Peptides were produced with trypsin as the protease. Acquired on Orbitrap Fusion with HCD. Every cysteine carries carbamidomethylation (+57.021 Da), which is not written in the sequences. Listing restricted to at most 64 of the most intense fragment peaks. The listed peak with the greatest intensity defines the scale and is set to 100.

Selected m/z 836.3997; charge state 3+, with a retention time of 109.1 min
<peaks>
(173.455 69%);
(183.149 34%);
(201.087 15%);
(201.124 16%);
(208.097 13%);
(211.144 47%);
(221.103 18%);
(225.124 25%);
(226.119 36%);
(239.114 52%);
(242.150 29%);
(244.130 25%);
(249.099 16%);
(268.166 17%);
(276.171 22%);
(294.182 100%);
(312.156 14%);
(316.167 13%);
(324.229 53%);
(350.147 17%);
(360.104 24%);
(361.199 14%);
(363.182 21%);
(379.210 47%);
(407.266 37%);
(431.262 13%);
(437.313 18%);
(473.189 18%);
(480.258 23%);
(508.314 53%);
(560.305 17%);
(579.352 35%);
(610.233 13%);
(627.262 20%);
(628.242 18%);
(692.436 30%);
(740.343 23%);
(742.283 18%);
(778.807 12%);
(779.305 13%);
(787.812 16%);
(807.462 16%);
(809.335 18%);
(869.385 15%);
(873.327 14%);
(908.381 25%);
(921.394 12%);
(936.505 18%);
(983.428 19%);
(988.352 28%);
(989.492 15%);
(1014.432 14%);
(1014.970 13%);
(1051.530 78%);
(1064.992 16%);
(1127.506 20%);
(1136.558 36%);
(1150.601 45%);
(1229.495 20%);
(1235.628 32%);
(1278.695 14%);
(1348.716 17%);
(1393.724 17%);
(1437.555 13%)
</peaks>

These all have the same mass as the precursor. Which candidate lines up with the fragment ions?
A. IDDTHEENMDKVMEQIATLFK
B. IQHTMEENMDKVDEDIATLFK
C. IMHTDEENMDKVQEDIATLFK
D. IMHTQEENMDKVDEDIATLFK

B, peptide IQHTMEENMDKVDEDIATLFK. b and y ions matched: 6 for A, 20 for B, 8 for C and 16 for D.

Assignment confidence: very strong
Explained peaks: 221.103 (int. HT-H2O), 225.124 (b(2)-NH3), 239.114 (int. HT), 242.150 (b(2)), 244.130 (int. DK), 276.171 (y(2)-H2O), 294.182 (y(2)), 360.104 (int. DED), 361.199 (b(3)-H2O), 379.210 (b(3)), 407.266 (y(3)), 473.189 (int. DEDI), 480.258 (b(4)), 508.314 (y(4)), 579.352 (y(5)), 692.436 (y(6)), 740.343 (b(6)), 807.462 (y(7)), 869.385 (b(7)), 908.381 (b(15)(2+)), 936.505 (y(8)), 983.428 (b(8)), 1051.530 (y(9)), 1064.992 (y(18)(2+)), 1150.601 (y(10)), 1229.495 (b(10)), 1278.695 (y(11)), 1393.724 (y(12))